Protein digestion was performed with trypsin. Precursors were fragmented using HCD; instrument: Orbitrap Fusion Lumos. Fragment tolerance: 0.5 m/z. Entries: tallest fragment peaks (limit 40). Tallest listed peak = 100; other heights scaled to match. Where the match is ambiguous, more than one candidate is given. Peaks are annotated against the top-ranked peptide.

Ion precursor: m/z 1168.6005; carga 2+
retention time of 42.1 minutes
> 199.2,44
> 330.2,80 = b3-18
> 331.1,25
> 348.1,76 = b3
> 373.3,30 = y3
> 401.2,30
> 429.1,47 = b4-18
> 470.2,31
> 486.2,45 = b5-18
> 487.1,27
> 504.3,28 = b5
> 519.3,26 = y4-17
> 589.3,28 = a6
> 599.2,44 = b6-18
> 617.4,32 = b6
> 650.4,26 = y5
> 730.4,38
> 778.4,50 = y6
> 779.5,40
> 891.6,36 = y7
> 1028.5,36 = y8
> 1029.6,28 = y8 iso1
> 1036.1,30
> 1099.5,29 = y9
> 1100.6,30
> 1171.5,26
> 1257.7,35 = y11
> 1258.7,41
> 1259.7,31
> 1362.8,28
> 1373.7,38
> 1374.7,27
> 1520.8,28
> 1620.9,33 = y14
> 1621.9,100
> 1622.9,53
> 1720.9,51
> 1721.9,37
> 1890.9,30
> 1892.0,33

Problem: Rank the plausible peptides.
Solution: ESMVGLVTFDSAAHIQNYLIK [99%]